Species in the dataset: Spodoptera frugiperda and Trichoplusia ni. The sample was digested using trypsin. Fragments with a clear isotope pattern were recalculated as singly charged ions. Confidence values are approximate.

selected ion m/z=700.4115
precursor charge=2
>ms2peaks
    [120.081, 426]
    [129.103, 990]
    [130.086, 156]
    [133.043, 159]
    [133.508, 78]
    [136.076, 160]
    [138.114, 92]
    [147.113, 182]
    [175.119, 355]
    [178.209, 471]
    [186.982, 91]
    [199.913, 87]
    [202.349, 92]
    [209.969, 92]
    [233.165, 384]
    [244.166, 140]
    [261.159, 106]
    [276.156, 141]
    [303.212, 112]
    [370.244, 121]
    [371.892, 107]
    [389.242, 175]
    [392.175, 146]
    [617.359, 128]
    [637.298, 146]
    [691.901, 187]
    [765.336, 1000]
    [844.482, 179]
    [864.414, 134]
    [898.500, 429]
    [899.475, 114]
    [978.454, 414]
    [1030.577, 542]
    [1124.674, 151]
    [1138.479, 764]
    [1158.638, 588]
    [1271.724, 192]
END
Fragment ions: y1-H2O 129.103 | y1-NH3 130.086 | y1 147.113 | y2 276.156 | b3 370.244 | y3 389.242 | y5 617.359 | parent-NH3²⁺ 691.901 | y7 844.482 | b8 898.500 | y9 1030.577 | b10 1124.674 | y10 1158.638 | y11 1271.724
Sequence: KLQSVNIDILEK
Probability correct: 99%
Alternatives: none
Theoretical neutral mass: 1398.8082 Da
Mass error: +0.2 ppm
Explained intensity: 42%
Bond coverage: 9 of 11
Order not fixed by the main ion series: S4-V5, N6-I7